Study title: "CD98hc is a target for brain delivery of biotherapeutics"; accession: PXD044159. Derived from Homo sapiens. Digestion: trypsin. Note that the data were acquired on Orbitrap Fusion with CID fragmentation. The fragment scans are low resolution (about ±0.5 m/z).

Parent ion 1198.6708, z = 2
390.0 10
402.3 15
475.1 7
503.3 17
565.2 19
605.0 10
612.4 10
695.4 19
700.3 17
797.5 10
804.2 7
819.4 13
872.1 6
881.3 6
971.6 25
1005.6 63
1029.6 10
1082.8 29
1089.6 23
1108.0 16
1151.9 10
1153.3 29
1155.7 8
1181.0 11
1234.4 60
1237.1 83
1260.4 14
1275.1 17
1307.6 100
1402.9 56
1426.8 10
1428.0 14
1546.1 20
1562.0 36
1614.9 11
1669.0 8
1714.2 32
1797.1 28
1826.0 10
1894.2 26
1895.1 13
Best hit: [TMT6plex]-C[Carbamidomethyl]LPQIQLYGPTNVAPIINR
Certainty: 99%
Molecular formula: C105[13C]4H179N28[15N]O29S; Calculated monoisotopic mass: 2395.3249 Da; Error: +0.9 ppm; Intensity explained: 23%; Bond coverage: 10 of 18; Source protein: Copine-6 (CPNE6, O95741); Organism: Homo sapiens; Neutral mass: 2395.327 Da
What each peak is: 402.3 = y3, 503.3 = b2, 612.4 = y5, 1082.8 = b7, 1151.9 = y11, 1428.0 = y13, 1614.9 = b12, 1669.0 = y15, 1714.2 = b13, 1797.1 = y16, 1894.2 = y17, 1895.1 = y17 M+1